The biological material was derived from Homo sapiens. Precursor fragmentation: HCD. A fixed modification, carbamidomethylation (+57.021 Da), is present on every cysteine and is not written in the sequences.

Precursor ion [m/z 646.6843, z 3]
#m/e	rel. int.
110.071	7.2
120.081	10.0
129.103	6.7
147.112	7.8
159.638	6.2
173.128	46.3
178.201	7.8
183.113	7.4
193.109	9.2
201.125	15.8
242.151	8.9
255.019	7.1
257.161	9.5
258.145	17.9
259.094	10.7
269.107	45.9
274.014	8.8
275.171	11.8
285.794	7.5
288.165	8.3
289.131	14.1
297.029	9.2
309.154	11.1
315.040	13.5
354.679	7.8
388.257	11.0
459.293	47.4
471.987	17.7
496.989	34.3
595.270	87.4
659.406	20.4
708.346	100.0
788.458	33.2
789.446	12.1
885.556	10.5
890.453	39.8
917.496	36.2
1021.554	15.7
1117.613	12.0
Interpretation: HMPTQLLSIEESLALQK [almost certain]
Modifications: none
Error: +1.0 ppm
Protein match: DNA-directed RNA polymerase II subunit GRINL1A (POLR2M, P0CAP2)
Protein positions: 298-314
Protein's organism: Homo sapiens
Measured neutral mass: 1937.031 Da
Order taken from the database: H1-M2, P3-Q5, S8-I9, S12-L13
Peak annotations: 708.35 b_6+, 595.27 b_5+, 459.29 y_4+, 173.13 int LS-CO, 269.11 b_2+, 890.45 b_8-H2O+, 917.50 y_8+, 788.46 y_7+, 659.41 y_6+, 258.15 y_2-NH3+, 201.13 int LS, 1021.55 b_9+, 289.13 b_5-H2O++, 1117.61 y_10+, 275.17 y_2+, 388.26 y_3+, 259.09 int EE, 257.16 y_2-H2O+, 242.15 int QL, 354.68 b_6++, 147.11 y_1+, 183.11 int LS-H2O, 110.07 imm. H, 129.10 y_1-H2O+